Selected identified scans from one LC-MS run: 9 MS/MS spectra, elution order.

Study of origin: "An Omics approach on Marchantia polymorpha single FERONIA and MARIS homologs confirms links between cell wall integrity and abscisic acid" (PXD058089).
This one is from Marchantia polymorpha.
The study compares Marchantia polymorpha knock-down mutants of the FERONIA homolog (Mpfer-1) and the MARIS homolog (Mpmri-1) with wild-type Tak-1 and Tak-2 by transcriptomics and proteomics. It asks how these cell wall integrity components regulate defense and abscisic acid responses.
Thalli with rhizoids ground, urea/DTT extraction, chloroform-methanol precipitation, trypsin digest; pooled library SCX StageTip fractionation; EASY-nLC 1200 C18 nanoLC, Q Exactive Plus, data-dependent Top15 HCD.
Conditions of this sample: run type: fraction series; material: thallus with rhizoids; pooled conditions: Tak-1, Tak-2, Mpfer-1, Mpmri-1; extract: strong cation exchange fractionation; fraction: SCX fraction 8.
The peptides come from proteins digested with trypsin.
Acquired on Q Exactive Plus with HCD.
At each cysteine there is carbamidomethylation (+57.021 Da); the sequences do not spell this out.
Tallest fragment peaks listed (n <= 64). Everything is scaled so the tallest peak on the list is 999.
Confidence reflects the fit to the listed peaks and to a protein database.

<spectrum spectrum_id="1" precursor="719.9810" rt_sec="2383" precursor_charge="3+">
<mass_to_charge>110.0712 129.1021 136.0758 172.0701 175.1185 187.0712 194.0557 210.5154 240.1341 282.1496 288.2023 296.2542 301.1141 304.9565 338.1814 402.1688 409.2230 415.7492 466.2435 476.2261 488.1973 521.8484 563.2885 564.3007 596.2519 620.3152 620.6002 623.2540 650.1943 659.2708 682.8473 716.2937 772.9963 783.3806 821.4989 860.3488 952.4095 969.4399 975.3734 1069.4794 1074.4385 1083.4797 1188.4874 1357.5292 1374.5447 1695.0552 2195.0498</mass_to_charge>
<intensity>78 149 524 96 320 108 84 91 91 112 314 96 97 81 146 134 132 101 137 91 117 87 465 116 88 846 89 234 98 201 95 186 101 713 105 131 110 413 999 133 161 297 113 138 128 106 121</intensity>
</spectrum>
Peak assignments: [(136.0758, "imm. Y"), (172.0701, "int NG"), (175.1185, "y1"), (187.0712, "int GE"), (282.1496, "y5 2+"), (301.1141, "int NGE"), (338.1814, "y2"), (402.1688, "b8 2+"), (409.2230, "y3"), (466.2435, "y4"), (476.2261, "y9-H2O 2+"), (488.1973, "b10 2+"), (563.2885, "y5"), (620.3152, "y6"), (623.2540, "b13 2+"), (659.2708, "b6"), (716.2937, "b7"), (783.3806, "y7"), (860.3488, "b9"), (952.4095, "y9-NH3"), (969.4399, "y9"), (975.3734, "b10"), (1074.4385, "b11"), (1083.4797, "y10"), (1188.4874, "b12"), (1357.5292, "b14-NH3"), (1374.5447, "b14")]
Peptide candidates: {"RGSQDDGSGDVNGEYGPGAYR with an M+1 precursor": "almost certain"}
Modified residues: none
Backbone bonds with an ion: 15 of 20
Observed mass: 2156.921 Da (M+1 peak)
Order not fixed by the main ion series: R1-D6

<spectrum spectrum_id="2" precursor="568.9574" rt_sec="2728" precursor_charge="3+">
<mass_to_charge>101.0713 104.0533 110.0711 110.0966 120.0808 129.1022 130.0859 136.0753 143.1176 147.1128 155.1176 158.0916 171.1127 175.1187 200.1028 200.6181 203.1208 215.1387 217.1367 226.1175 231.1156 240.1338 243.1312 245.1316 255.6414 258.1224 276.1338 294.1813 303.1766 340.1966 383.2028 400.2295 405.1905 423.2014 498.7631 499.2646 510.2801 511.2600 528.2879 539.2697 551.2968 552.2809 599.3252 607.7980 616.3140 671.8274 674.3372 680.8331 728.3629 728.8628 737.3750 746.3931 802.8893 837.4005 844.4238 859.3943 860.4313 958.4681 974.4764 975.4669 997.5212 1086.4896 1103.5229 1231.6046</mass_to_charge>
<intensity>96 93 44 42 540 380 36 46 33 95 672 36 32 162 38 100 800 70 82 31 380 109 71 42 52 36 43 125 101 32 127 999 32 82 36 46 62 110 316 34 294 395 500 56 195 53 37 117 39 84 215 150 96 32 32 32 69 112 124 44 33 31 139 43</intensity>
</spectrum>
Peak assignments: [(101.0713, "imm. Q"), (104.0533, "imm. M"), (120.0808, "imm. F"), (158.0916, "y1-NH3"), (175.1187, "y1"), (200.1028, "int AQ"), (200.6181, "y4 2+"), (203.1208, "a2"), (215.1387, "int IE-CO"), (217.1367, "int MI-CO"), (226.1175, "int QP"), (231.1156, "b2"), (243.1312, "int IE"), (245.1316, "int MI"), (303.1766, "y3"), (383.2028, "y4-NH3"), (400.2295, "y4"), (511.2600, "y5-NH3"), (528.2879, "y5"), (599.3252, "y6"), (607.7980, "y11-NH3 2+"), (616.3140, "y11 2+"), (671.8274, "y12-H2O 2+"), (680.8331, "y12 2+"), (728.3629, "y13-H2O 2+"), (728.8628, "y13-NH3 2+"), (737.3750, "y13 2+"), (746.3931, "y7"), (802.8893, "y14 2+"), (844.4238, "b7"), (860.4313, "y8"), (958.4681, "b8"), (974.4764, "y9"), (1086.4896, "y10-NH3"), (1103.5229, "y10"), (1231.6046, "y11")]
Peptide candidates: {"VMIEKENNFAQPGAR with an M+1 precursor": "almost certain"}
Modified residues: none
Backbone bonds with an ion: 13 of 14
Observed mass: 1703.850 Da (M+1 peak)
Order not fixed by the main ion series: G13-A14

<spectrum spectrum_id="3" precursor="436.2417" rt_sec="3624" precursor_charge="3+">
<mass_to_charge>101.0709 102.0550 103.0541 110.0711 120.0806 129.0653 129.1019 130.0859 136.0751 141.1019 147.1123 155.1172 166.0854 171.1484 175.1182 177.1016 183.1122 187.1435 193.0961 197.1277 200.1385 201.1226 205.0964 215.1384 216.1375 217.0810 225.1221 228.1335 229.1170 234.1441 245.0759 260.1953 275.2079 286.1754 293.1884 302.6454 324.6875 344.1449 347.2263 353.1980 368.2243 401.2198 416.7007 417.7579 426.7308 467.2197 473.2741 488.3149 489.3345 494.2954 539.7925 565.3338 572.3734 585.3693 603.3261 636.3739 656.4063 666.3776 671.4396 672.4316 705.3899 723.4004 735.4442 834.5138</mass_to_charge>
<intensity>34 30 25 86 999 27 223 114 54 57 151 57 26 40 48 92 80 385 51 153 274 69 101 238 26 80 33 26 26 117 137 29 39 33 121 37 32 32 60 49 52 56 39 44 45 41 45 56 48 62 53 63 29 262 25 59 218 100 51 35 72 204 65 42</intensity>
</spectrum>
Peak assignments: [(102.0550, "imm. E"), (129.1019, "y1-H2O"), (130.0859, "y1-NH3"), (147.1123, "y1"), (200.1385, "a2"), (228.1335, "b2"), (275.2079, "y2"), (368.2243, "y6 2+"), (417.7579, "y7 2+"), (473.2741, "y8-H2O 2+"), (489.3345, "y4"), (539.7925, "y9 2+"), (572.3734, "y5-CH4SO"), (636.3739, "y5"), (671.4396, "y6-CH4SO"), (735.4442, "y6"), (834.5138, "y7")]
Peptide candidates: {"NIDEVVM[+15.9949]TLKK with an M+1 precursor": "almost certain"}
Modified residues: oxidation on M7
Backbone bonds with an ion: 7 of 10
Observed mass: 1305.703 Da (M+1 peak)
Order not fixed by the main ion series: N1-I2, D3-E4, T8-L9

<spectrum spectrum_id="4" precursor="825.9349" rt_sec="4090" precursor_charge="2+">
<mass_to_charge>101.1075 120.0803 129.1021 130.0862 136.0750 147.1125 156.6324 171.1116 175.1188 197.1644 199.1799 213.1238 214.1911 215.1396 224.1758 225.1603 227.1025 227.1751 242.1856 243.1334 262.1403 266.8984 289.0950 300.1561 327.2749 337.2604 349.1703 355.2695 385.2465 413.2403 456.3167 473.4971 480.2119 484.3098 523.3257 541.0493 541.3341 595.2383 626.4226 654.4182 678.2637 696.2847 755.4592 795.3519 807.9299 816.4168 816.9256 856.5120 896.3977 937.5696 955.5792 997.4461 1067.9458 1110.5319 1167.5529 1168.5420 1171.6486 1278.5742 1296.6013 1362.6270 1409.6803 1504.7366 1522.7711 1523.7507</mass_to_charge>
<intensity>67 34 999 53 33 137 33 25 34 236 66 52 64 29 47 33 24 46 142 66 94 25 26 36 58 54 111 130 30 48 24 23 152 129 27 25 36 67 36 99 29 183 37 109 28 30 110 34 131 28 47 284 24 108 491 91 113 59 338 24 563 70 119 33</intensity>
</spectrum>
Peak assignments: [(101.1075, "a1"), (129.1021, "y1-H2O"), (130.0862, "y1-NH3"), (147.1125, "y1"), (171.1116, "int GL"), (199.1799, "int II-CO"), (214.1911, "a2"), (215.1396, "int LT"), (224.1758, "b2-H2O"), (225.1603, "b2-NH3"), (227.1751, "int II"), (242.1856, "b2"), (243.1334, "int IE"), (262.1403, "y2"), (300.1561, "int IEG"), (327.2749, "a3"), (337.2604, "b3-H2O"), (349.1703, "y3"), (355.2695, "b3"), (413.2403, "int IIEG"), (456.3167, "a4"), (480.2119, "y4"), (484.3098, "b4"), (523.3257, "b5-H2O"), (541.3341, "b5"), (595.2383, "y5"), (626.4226, "a6"), (654.4182, "b6"), (696.2847, "y6"), (755.4592, "b7"), (795.3519, "y7"), (816.9256, "parent-H2O 2+"), (856.5120, "b8"), (896.3977, "y8"), (937.5696, "b9-H2O"), (955.5792, "b9"), (997.4461, "y9"), (1110.5319, "y10"), (1167.5529, "y11"), (1171.6486, "b11"), (1278.5742, "y12-H2O"), (1296.6013, "y12"), (1409.6803, "y13"), (1504.7366, "b14"), (1522.7711, "y14")]
Peptide candidates: {"KIIEGLTTVTDMSDK": "almost certain"}
Modified residues: none
Backbone bonds with an ion: 14 of 14
Observed mass: 1649.855 Da
Specificity: one end was not made by the enzyme
Order not fixed by the main ion series: none

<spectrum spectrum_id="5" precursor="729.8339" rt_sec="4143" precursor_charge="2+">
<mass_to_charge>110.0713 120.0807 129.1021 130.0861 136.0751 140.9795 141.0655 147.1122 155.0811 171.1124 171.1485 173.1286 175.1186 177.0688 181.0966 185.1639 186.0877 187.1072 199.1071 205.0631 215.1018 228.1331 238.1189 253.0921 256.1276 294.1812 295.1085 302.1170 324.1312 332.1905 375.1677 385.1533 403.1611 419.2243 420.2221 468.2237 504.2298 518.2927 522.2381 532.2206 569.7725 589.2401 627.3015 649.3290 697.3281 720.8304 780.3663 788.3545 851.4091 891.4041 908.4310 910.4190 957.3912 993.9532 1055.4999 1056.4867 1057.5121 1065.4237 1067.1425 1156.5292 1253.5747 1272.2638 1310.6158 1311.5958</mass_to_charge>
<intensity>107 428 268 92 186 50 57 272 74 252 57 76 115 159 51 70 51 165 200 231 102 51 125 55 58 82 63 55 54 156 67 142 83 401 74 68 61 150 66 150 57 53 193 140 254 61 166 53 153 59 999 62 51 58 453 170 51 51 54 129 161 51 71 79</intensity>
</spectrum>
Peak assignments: [(120.0807, "imm. F"), (129.1021, "y1-H2O"), (130.0861, "y1-NH3"), (141.0655, "b2-CH4SO"), (147.1122, "y1"), (155.0811, "int GP"), (171.1124, "int PT-CO"), (177.0688, "a2"), (181.0966, "int PT-H2O"), (186.0877, "int GQ"), (187.1072, "int VS"), (199.1071, "int PT"), (205.0631, "b2"), (238.1189, "b3-CH4SO"), (256.1276, "int GPT"), (302.1170, "b3"), (332.1905, "y3"), (375.1677, "a4"), (385.1533, "b4-H2O"), (403.1611, "b4"), (419.2243, "y4"), (518.2927, "y5"), (532.2206, "b5-H2O"), (569.7725, "y11-H2O 2+"), (589.2401, "b6-H2O"), (627.3015, "y12 2+"), (649.3290, "y6"), (697.3281, "parent-CH4SO 2+"), (780.3663, "y7"), (851.4091, "y8"), (891.4041, "y9-NH3"), (908.4310, "y9"), (1055.4999, "y10"), (1156.5292, "y11"), (1310.6158, "y13")]
Peptide candidates: {"M[+15.9949]GPTFGAMMVSGQK with an M+1 precursor": "almost certain"}
Modified residues: oxidation on M1
Backbone bonds with an ion: 12 of 13
Observed mass: 1457.653 Da (M+1 peak)
Order not fixed by the main ion series: G12-Q13

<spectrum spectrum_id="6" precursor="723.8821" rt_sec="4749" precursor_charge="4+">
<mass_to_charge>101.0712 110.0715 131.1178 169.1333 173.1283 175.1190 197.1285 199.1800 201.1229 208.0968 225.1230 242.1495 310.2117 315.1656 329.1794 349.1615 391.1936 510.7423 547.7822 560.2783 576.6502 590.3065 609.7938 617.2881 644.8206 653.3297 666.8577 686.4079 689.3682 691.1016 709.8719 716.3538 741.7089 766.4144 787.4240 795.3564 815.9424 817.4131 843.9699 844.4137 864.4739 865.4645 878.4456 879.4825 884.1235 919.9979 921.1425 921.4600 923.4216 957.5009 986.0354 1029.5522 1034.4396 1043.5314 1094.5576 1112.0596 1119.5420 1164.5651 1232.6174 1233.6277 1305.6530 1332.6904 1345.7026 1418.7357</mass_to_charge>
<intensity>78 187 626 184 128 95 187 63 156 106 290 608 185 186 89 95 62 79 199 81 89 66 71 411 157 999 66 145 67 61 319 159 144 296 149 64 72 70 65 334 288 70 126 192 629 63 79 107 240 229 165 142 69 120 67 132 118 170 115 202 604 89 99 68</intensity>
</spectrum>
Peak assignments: [(101.0712, "imm. Q"), (110.0715, "imm. H"), (169.1333, "int PV-CO"), (173.1283, "int SL-CO"), (175.1190, "y1"), (197.1285, "int PV"), (201.1229, "int SL"), (225.1230, "b2-NH3"), (242.1495, "b2"), (310.2117, "int PVI"), (315.1656, "int SLN"), (329.1794, "b3"), (349.1615, "int PNH"), (391.1936, "y3"), (547.7822, "y9 2+"), (576.6502, "y15 3+"), (590.3065, "int PNHLQ"), (617.2881, "y5"), (644.8206, "y11-NH3 2+"), (653.3297, "y11 2+"), (689.3682, "int PNHLQV"), (709.8719, "y12 2+"), (716.3538, "y6"), (741.7089, "y19 3+"), (766.4144, "y13 2+"), (815.9424, "y14 2+"), (817.4131, "y21 3+"), (844.4137, "y7"), (864.4739, "y15 2+"), (884.1235, "y23 3+"), (919.9979, "y16-NH3 2+"), (957.5009, "y8"), (1043.5314, "y18 2+"), (1094.5576, "y9"), (1112.0596, "y19 2+"), (1164.5651, "b10"), (1305.6530, "y11"), (1418.7357, "y12")]
Peptide candidates: {"LQSLNIHDDQPVIIPNHLQVPESER with an M+1 precursor": "almost certain"}
Modified residues: none
Backbone bonds with an ion: 17 of 24
Observed mass: 2891.499 Da (M+1 peak)
Order not fixed by the main ion series: L1-Q2, N5-I6, D8-Q10, P15-N16, P21-E22, S23-E24

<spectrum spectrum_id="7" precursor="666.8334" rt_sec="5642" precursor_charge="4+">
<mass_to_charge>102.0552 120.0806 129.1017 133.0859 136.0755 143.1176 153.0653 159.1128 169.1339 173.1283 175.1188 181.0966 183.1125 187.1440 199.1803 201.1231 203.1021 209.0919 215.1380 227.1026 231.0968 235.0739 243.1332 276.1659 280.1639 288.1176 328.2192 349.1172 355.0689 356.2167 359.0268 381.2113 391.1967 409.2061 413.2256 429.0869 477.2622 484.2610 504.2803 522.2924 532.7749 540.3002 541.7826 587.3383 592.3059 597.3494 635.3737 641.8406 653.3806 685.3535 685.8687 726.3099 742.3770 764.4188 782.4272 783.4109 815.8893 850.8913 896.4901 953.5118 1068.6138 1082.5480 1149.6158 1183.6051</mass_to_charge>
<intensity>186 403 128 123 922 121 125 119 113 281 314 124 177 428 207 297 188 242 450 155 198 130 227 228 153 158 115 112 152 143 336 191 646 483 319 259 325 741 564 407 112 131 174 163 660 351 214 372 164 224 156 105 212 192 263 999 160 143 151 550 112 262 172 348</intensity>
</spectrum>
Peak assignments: [(102.0552, "a1"), (136.0755, "imm. Y"), (173.1283, "int VT-CO"), (175.1188, "y1"), (183.1125, "int VT-H2O"), (187.1440, "int TL-CO"), (201.1231, "int VT"), (203.1021, "int TE-CO"), (209.0919, "b2-H2O"), (215.1380, "int TL"), (227.1026, "b2"), (231.0968, "int TE"), (235.0739, "int SM[+15.9949]"), (243.1332, "int LE"), (276.1659, "y2"), (288.1176, "int TEG"), (349.1172, "int SM[+15.9949]N"), (356.2167, "int LLE"), (409.2061, "b4-H2O"), (413.2256, "y3"), (477.2622, "y9 2+"), (484.2610, "y4"), (522.2924, "b5-H2O"), (532.7749, "y10-H2O 2+"), (540.3002, "b5"), (541.7826, "y10 2+"), (592.3059, "y11 2+"), (597.3494, "y5"), (635.3737, "b6-H2O"), (641.8406, "y12 2+"), (653.3806, "b6"), (685.3535, "y13 2+"), (742.3770, "y14 2+"), (764.4188, "b7-H2O"), (782.4272, "b7"), (783.4109, "y7"), (815.8893, "y15 2+"), (850.8913, "y16-NH3 2+"), (896.4901, "y8"), (953.5118, "y9"), (1082.5480, "y10"), (1183.6051, "y11")]
Peptide candidates: {"EPVTLLEYSM[+15.9949]NSVTEGIDAIAHTR with an M+2 precursor": "almost certain"}
Modified residues: oxidation on M10
Backbone bonds with an ion: 18 of 23
Observed mass: 2663.304 Da (M+2 peak)
Order not fixed by the main ion series: E1-P2, V3-L5, Y8-S9, D18-A19

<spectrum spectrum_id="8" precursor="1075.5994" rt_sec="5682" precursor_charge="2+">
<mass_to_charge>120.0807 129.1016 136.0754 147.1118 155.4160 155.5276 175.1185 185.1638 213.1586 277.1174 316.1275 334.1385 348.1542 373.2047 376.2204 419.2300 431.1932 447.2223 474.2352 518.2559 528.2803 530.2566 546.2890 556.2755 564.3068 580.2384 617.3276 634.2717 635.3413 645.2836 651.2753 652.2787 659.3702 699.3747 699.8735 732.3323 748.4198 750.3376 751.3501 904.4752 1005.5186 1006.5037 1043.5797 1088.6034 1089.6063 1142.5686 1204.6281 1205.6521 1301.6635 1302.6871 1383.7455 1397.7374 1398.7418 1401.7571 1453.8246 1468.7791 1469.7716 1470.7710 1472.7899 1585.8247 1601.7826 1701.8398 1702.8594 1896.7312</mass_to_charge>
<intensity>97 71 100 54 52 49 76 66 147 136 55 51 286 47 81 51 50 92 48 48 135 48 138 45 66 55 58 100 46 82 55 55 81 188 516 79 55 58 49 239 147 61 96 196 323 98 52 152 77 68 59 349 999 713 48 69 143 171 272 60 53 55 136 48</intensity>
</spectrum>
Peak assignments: [(120.0807, "imm. F"), (129.1016, "y1-H2O"), (136.0754, "imm. Y"), (147.1118, "y1"), (185.1638, "a2"), (213.1586, "b2"), (334.1385, "int ADF"), (373.2047, "int STIA"), (376.2204, "b3"), (431.1932, "int PADF"), (530.2566, "int PADFV"), (546.2890, "b5-H2O"), (645.2836, "int PADFVD"), (659.3702, "b6-H2O"), (748.4198, "b7"), (904.4752, "y8"), (1005.5186, "y9"), (1383.7455, "y13-H2O"), (1401.7571, "y13"), (1472.7899, "y14")]
Peptide candidates: {"IVYSTIAPVSITPADFVDIK with an M+1 precursor": "highly likely"}
Modified residues: none
Backbone bonds with an ion: 7 of 19
Observed mass: 2149.184 Da (M+1 peak)
Order not fixed by the main ion series: I1-V2, S4-I6, P8-I11, P13-I19

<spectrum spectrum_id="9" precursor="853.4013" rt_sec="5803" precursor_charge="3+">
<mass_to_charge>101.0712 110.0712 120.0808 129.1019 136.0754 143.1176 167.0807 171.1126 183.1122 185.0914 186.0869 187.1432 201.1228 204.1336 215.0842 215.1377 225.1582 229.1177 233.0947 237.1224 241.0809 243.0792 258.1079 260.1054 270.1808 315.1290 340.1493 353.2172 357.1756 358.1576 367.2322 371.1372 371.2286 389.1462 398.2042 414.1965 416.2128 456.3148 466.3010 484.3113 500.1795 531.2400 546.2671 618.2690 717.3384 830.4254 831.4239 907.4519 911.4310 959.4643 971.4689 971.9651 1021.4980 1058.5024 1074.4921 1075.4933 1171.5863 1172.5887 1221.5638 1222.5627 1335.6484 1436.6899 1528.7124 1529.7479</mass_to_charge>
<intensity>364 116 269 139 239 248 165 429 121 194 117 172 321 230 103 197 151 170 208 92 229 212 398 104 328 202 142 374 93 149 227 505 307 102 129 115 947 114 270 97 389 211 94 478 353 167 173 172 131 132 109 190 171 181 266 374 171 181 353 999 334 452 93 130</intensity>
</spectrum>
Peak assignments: [(101.0712, "imm. Q"), (110.0712, "imm. H"), (120.0808, "imm. F"), (233.0947, "a2"), (237.1224, "y2"), (243.0792, "b2-H2O"), (371.1372, "b3-H2O"), (389.1462, "b3"), (500.1795, "b4-H2O"), (546.2671, "y5"), (911.4310, "y8"), (971.4689, "y17 2+"), (971.9651, "y17 2+ M+1"), (1058.5024, "y9"), (1075.4933, "b18 2+"), (1171.5863, "y10"), (1172.5887, "y10 M+1")]
Peptide candidates: {"EMQEVEGQVEEVLFDHLHATAF": "highly likely"}
Modified residues: none
Backbone bonds with an ion: 8 of 21
Observed mass: 2557.182 Da
Specificity: one end was not made by the enzyme
Order not fixed by the main ion series: E1-Q3, E4-V5, E6-V12, D15-L17, A19-T20, A21-F22